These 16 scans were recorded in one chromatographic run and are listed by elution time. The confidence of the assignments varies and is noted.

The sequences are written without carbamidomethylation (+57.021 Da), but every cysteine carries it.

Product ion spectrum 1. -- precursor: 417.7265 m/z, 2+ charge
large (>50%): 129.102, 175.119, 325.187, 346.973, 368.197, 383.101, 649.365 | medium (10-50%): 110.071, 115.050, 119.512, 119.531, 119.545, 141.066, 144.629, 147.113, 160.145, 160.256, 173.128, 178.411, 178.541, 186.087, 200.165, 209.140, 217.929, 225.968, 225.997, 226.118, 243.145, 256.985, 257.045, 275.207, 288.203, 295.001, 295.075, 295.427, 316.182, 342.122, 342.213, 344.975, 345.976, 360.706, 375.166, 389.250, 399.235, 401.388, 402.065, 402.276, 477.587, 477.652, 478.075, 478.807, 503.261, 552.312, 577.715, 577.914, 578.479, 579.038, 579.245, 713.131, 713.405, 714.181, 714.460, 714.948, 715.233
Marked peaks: -
First choice: no reliable match

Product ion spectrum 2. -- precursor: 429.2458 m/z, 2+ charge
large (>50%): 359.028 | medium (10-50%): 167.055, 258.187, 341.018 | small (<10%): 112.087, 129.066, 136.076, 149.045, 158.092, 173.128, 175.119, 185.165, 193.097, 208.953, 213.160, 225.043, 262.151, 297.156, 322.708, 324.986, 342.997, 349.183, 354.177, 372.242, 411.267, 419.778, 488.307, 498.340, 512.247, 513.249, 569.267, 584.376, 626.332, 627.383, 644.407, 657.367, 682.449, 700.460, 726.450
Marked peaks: 175.119 = y1; 262.151 = y2; 657.367 = y6; 158.092 = y1-NH3; 173.128 = a2; 112.087 = Imm-R-NH3
First choice: TVLANPSR
Conf.: about even, 50%
Alternative assignments: n/a

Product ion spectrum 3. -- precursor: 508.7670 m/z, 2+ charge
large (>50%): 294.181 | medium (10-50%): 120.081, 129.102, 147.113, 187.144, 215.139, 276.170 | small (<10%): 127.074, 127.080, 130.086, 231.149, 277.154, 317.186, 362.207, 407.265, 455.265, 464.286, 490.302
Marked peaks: -
First choice: not identified

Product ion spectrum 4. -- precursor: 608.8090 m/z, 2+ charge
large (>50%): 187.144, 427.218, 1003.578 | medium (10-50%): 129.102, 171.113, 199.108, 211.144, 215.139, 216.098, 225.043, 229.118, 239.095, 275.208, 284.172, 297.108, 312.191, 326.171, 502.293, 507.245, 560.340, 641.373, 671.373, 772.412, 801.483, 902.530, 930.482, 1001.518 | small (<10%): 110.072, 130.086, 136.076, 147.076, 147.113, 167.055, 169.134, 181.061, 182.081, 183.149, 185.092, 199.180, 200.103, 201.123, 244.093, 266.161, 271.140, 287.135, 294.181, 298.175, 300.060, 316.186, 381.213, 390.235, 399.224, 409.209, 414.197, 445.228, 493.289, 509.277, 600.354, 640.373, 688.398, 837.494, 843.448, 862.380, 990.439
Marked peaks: 641.373 = y7; 772.412 = y8; 843.448 = y9; 930.482 = y10; 1001.518 = y11; 216.098 = b2; 287.135 = b3
First choice: SQASAMPALAGGR
Conf.: more likely than not, 80%
Alternative assignments: n/a
Probably co-isolated: TLTTLQGLDKK, 2+, precursor 609.36. Ions: 147.113 = y1; 215.139 = b2; 275.208 = y2; 316.186 = b3; 390.235 = y3; 560.340 = y5; 688.398 = y6; 801.483 = y7; 902.530 = y8; 1003.578 = y9

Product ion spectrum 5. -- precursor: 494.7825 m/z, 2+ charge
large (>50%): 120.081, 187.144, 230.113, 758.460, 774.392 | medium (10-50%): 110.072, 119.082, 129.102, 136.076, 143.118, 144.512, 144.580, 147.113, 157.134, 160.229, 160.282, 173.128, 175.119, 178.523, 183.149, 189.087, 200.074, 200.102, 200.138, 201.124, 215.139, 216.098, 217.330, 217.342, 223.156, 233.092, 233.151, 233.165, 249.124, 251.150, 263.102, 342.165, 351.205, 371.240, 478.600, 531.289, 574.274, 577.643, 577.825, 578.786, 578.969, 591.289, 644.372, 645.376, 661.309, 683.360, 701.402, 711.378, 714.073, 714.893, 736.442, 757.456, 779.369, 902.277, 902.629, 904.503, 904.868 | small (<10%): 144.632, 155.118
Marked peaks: -
First choice: no peptide assigned

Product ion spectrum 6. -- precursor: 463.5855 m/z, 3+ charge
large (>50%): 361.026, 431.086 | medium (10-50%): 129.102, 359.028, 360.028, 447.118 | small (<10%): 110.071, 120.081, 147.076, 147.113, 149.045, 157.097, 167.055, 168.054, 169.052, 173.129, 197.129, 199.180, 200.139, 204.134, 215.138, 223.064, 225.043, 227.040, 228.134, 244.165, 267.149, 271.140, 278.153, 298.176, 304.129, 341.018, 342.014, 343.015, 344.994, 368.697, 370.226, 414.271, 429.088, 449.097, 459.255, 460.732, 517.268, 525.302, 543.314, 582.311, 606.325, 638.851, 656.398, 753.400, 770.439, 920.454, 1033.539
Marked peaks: -
First choice: not identified
Several fragments fit a peptide of similar m/z: GVNLEPIGK, 2+, precursor 463.77. Ions: 147.113 = y1; 157.097 = b2; 204.134 = y2; 271.140 = b3; 414.271 = y4; 543.314 = y5; 656.398 = y6; 770.439 = y7

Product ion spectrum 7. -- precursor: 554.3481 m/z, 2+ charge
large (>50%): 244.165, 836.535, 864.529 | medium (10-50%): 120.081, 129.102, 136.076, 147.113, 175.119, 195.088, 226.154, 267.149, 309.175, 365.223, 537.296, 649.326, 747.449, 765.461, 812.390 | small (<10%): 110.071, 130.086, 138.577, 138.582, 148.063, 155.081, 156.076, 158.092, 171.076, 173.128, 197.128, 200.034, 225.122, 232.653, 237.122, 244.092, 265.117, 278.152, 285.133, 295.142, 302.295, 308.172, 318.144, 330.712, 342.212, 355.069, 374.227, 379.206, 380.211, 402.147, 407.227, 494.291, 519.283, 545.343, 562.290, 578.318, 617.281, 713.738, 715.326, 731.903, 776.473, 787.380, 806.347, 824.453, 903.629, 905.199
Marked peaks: 147.113 = y1; 244.165 = y2; 765.461 = b7; 864.529 = b8; 129.102 = y1-H2O; 130.086 = y1-NH3; 226.154 = y2-H2O; 330.712 = b6-H2O++; 747.449 = b7-H2O; 374.227 = b7-H2O++; 836.535 = a8; 545.343 = prec-H2O++
First choice: RLPPLTSVPK
Conf.: more likely than not, 70%
Alternative assignments: n/a

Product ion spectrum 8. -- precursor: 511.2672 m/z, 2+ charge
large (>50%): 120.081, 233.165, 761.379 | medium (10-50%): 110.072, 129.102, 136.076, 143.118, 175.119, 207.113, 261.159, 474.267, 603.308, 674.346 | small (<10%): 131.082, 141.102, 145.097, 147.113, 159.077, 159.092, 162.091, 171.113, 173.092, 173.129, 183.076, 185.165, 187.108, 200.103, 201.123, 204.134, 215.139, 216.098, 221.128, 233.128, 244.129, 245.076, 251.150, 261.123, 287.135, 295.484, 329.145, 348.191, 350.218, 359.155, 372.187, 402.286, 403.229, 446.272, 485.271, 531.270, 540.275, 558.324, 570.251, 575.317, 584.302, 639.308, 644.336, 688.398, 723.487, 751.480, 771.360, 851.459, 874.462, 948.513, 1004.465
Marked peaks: 175.119 = y1; 403.229 = y3; 474.267 = y4; 603.308 = y5; 674.346 = y6; 761.379 = y7; 874.462 = y8; 261.159 = b2; 348.191 = b3; 287.135 = y2-NH3; 372.187 = y7-H2O++; 233.165 = a2; 131.082 = internal-SA-CO; 143.118 = internal-AV-CO; 159.077 = internal-SA; 171.113 = internal-AV; 173.129 = internal-LS-CO; 201.123 = internal-LS; 359.155 = internal-SAEA; 120.081 = Imm-F
First choice: FLSAEAVER
Conf.: highly likely, 95%
Alternative assignments: n/a

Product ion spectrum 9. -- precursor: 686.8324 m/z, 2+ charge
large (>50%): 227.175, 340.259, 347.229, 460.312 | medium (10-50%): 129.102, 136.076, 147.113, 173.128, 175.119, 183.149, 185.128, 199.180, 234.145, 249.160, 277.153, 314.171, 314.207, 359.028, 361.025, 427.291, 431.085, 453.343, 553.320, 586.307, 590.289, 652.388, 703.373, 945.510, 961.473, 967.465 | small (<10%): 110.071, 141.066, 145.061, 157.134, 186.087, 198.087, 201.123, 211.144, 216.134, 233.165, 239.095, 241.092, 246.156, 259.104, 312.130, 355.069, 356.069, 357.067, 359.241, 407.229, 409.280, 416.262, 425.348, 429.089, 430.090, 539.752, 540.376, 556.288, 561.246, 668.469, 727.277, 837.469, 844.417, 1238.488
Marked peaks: 147.113 = y1; 407.229 = y3; 967.465 = y7; 277.153 = b2; 129.102 = y1-H2O; 539.752 = y8-H2O++; 249.160 = a2; 110.071 = Imm-H; 136.076 = Imm-Y
First choice: YIEPYYHPYK
Conf.: about even, 40%
Alternative assignments: n/a

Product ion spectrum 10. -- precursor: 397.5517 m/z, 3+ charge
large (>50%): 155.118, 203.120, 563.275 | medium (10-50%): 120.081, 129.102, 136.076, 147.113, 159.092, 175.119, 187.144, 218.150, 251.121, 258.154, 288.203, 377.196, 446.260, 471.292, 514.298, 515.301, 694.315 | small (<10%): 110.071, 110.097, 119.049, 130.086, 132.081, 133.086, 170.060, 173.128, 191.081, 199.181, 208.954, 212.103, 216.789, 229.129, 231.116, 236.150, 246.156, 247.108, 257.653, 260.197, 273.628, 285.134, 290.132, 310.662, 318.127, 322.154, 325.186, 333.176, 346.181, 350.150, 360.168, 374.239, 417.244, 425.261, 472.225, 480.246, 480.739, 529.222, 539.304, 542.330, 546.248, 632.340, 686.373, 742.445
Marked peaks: -
First choice: no peptide assigned

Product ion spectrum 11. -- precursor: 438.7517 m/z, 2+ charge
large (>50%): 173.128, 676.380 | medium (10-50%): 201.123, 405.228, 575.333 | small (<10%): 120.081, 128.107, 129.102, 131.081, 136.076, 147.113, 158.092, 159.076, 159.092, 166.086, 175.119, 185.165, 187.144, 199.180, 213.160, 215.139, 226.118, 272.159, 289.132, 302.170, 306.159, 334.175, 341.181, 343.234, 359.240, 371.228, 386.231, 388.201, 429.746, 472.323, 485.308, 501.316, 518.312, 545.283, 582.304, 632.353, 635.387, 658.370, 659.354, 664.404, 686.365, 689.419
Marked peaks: 175.119 = y1; 306.159 = y2; 405.228 = y3; 518.312 = y4; 575.333 = y5; 676.380 = y6; 201.123 = b2; 302.170 = b3; 158.092 = y1-NH3; 289.132 = y2-NH3; 388.201 = y3-NH3; 658.370 = y6-H2O; 659.354 = y6-NH3; 386.231 = y7-H2O++; 341.181 = b4-H2O; 173.128 = a2; 429.746 = prec-H2O++; 131.081 = internal-TG-CO; 159.076 = internal-TG; 185.165 = internal-LV-CO; 187.144 = internal-IT-CO; 213.160 = internal-LV; 215.139 = internal-IT; 272.159 = internal-ITG; 371.228 = internal-TGLV
First choice: SITGLVMR
Conf.: highly likely, 95%
Alternative assignments: n/a

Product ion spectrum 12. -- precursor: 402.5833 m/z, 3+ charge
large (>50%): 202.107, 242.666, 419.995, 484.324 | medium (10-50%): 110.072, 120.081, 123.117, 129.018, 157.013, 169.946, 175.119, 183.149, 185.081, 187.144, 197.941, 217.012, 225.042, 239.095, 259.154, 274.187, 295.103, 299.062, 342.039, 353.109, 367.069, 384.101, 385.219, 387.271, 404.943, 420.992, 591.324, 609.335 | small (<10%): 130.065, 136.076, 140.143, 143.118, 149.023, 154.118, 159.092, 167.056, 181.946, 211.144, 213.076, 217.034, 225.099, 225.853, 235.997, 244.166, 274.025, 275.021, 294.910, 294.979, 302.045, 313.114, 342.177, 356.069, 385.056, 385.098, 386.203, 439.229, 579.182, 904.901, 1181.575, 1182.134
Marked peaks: 175.119 = y1; 274.187 = y2; 387.271 = y3; 484.324 = y4; 242.666 = y4++; 439.229 = b4; 609.335 = b6; 591.324 = b6-H2O; 110.072 = Imm-H
First choice: LSHTIGIPLVR
Conf.: highly likely, 90%
Alternative assignments: n/a

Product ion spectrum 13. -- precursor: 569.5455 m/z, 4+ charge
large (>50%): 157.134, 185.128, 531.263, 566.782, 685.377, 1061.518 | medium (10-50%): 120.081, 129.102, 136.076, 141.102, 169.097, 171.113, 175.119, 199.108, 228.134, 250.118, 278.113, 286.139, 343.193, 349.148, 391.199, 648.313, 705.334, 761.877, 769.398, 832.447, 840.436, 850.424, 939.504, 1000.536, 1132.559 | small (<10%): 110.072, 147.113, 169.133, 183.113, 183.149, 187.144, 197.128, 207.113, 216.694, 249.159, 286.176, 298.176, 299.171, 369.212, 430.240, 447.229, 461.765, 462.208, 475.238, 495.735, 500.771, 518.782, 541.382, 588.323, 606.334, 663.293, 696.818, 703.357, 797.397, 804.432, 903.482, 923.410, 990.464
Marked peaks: 175.119 = y1; 475.238 = y3; 588.323 = y4; 685.377 = y5; 343.193 = y5++; 832.447 = y6; 903.482 = y7; 1000.536 = y8; 500.771 = y8++; 185.128 = b2; 286.176 = b3; 157.134 = a2; 369.212 = internal-ITPG; 110.072 = Imm-H; 120.081 = Imm-F; 136.076 = Imm-Y
First choice: AITPGGHPLDTSQPAFPIYHR
Conf.: highly likely, 90%
Alternative assignments: n/a

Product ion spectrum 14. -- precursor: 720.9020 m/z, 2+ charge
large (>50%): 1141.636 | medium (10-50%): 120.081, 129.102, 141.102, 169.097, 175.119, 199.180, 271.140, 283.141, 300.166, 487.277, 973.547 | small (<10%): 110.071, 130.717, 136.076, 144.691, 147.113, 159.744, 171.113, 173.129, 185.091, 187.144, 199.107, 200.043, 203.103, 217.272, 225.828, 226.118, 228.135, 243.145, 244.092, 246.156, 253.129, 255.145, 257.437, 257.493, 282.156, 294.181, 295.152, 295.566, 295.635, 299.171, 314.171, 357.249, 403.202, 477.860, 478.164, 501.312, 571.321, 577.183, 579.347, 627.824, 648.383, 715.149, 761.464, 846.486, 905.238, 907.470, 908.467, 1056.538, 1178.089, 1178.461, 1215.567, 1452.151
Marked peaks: 175.119 = y1; 246.156 = y2; 501.312 = y5; 648.383 = y6; 761.464 = y7; 973.547 = y9; 487.277 = y9++; 1141.636 = y11; 571.321 = y11++; 300.166 = b2; 282.156 = b2-H2O; 283.141 = b2-NH3; 141.102 = internal-PA-CO; 169.097 = internal-PA; 120.081 = Imm-F
First choice: GK(gg)PAPDIFLAAAR
Conf.: highly likely, 95%
Alternative assignments: n/a

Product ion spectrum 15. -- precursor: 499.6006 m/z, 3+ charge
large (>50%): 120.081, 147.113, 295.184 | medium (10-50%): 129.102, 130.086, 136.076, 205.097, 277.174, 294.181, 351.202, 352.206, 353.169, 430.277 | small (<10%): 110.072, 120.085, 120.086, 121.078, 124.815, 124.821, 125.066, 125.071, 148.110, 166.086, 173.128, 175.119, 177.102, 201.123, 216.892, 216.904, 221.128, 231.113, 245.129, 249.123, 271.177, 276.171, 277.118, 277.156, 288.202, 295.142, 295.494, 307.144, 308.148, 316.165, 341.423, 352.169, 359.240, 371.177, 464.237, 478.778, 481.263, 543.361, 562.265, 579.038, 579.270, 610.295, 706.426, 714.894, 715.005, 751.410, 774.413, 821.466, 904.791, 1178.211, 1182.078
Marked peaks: 175.119 = y1; 288.202 = y2; 359.240 = y3; 430.277 = y4; 543.361 = y5; 706.426 = y6; 277.118 = b2; 271.177 = y2-NH3; 249.123 = a2; 120.081 = Imm-F; 136.076 = Imm-Y
First choice: EFASK(gg)NYLAALR
Conf.: more likely than not, 80%
Alternative assignments: n/a

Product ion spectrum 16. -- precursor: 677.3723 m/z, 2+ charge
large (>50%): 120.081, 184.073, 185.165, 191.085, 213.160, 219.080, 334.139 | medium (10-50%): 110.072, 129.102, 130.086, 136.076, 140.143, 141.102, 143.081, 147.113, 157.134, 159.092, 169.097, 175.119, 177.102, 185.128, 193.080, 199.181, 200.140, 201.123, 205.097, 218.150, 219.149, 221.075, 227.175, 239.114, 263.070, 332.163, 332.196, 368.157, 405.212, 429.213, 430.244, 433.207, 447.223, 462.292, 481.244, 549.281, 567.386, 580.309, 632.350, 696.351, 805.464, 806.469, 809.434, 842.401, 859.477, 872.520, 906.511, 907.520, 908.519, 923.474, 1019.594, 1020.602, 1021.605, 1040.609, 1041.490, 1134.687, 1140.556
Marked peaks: 175.119 = y1; 549.281 = y5; 696.351 = y6; 809.434 = y7; 923.474 = y8; 185.128 = b2; 332.196 = b3; 805.464 = b7; 632.350 = y6-CH4SO; 859.477 = y8-CH4SO; 157.134 = a2; 120.081 = Imm-F
First choice: AIFVNIFGGIM(ox)R
Conf.: highly likely, 90%
Alternative assignments: n/a

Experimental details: Source species: Phaffia rhodozyma. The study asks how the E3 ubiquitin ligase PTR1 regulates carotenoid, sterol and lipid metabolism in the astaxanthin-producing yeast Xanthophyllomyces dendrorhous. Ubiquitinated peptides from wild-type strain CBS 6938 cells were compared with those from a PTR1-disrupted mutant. Sample details: strain: CBS 6938; genotype: wild type; material: cells; time: 12 h culture; extract: K-ε-GG ubiquitin remnant peptide enrichment. enzyme=trypsin. Which instrument and fragmentation? Q Exactive HF-X and HCD.